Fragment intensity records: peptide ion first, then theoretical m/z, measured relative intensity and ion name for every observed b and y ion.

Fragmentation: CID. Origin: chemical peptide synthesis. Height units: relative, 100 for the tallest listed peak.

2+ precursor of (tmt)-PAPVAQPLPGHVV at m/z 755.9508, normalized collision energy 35
354.214 3 y3
398.260 5 b2
508.288 42 y5
594.381 4 b4
621.372 1 y6
647.877 92 b11++
665.418 7 b5
697.411 81 b12++
718.425 11 y7
793.477 32 b6
890.530 2 b7
917.520 1 y9
1003.614 100 b8
1113.641 4 y11
1157.688 7 b10

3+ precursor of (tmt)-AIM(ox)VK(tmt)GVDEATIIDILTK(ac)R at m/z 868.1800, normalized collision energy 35
301.207 9 b1
345.224 4 y2
414.291 7 b2
446.272 6 y3
450.779 1 y7++
509.330 4 b5++
537.841 4 b6++
557.845 2 y9++
559.356 10 y4
561.327 4 b3
587.375 15 b7++
644.889 94 b8++
657.885 5 y11++
660.395 4 b4
672.440 82 y5
709.410 29 b9++
715.398 2 y12++
744.928 13 b10++
764.933 4 y13++
787.467 22 y6
793.443 5 y14++
795.452 18 b11++
851.994 25 b12++
900.551 28 y7
908.536 16 b13++
966.050 100 b14++
972.072 12 y15++
1013.635 18 y8
1017.653 3 b5
1021.607 11 y16++
1022.592 18 b15++
1074.675 3 b6
1079.134 8 b16++
1095.124 6 y17++
1114.683 34 y9
1129.658 7 b17++
1151.666 7 y18++
1173.743 2 b7
1185.720 16 y10
1214.710 7 b18++
1314.763 48 y11
1429.790 10 y12
1528.858 2 y13
1585.880 4 y14

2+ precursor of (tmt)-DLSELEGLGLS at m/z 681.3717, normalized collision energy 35
276.155 33 y3
446.261 22 y5
545.313 11 b3
575.304 11 y6
787.440 11 b5
916.482 44 b6
973.504 67 b7
1086.588 100 b8
1143.609 78 b9

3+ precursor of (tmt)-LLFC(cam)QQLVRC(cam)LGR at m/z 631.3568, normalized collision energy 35
232.140 2 y2
331.182 2 y5++
343.254 29 b1
345.224 7 y3
437.258 11 y7++
456.338 47 b2
501.287 9 y8++
505.255 22 y4
565.317 11 y9++
603.407 87 b3
645.332 22 y10++
661.356 2 y5
694.408 20 b9++
718.866 24 y11++
760.425 24 y6
763.437 42 b4
774.423 31 b10++
775.408 100 y12++
830.965 27 b11++
859.476 80 b12++
873.509 4 y7
891.496 13 b5
1019.555 13 b6
1132.639 4 b7

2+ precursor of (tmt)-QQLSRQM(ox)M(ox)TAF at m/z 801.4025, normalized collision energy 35
683.344 25 b9++
686.403 75 b4
718.863 100 b10++
760.300 100 y6

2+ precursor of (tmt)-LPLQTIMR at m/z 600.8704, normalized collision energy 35
175.119 2 y1
343.254 50 b1
419.243 2 y3
440.307 1 b2
520.291 2 y4
553.391 4 b3
648.350 2 y5
681.450 5 b4
761.434 1 y6
782.497 7 b5
858.487 100 y7
895.581 9 b6
1026.622 10 b7